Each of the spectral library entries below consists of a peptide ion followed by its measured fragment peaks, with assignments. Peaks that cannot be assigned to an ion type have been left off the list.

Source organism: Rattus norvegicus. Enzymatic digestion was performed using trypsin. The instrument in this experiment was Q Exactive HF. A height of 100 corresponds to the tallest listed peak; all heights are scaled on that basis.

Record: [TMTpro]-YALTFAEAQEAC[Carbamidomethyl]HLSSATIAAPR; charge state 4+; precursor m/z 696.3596
110.071;13 (H immonium)
120.081;100 (F immonium)
173.092;4 (AT internal)
175.119;5 (y1)
183.076;4 (AE-H2O internal)
191.118;5 (FA-CO internal)
200.103;5 (AQ internal)
201.087;11 (AE internal)
219.113;6 (FA internal)
221.129;8 (TF-CO internal)
249.123;4 (TF internal)
255.145;10 (y2-NH3)
272.172;9 (y2)
298.097;4 (C[Carbamidomethyl]H internal)
311.135;4 (EAQ-H2O internal)
329.146;6 (EAQ internal)
343.209;10 (y3)
348.156;4 (FAE internal)
414.246;31 (y4)
468.278;19 (b1)
527.330;12 (y5)
539.315;49 (b2)
624.405;4 (a3)
628.378;16 (y6)
652.400;48 (b3)
699.416;9 (y7)
735.437;83 (b4-H2O)
753.447;76 (b4)
786.447;21 (y8)
797.394;7 (y15-H2O(2+))
855.470;6 (y9-H2O)
873.479;61 (y9)
882.505;26 (b5-H2O)
900.515;17 (b5)
971.554;17 (b6)
986.563;40 (y10)
1100.595;6 (b7)
1105.611;5 (y11-H2O)
1123.623;37 (y11)
1265.636;4 (y12-H2O)
1283.654;23 (y12)
1354.691;20 (y13)
1465.724;8 (y14-H2O)
1483.734;19 (y14)
1594.768;20 (y15-NH3)
1611.790;8 (y15)
1664.814;5 (y16-H2O)
1682.828;27 (y16)
1793.861;13 (y17-H2O)
1811.870;19 (y17)
1864.890;4 (y18-H2O)
1882.909;22 (y18)
1909.943;4 (b14)
2029.977;7 (y19)
2065.999;4 (b16-H2O)
2238.085;6 (b18-H2O)
ID confidence: very strong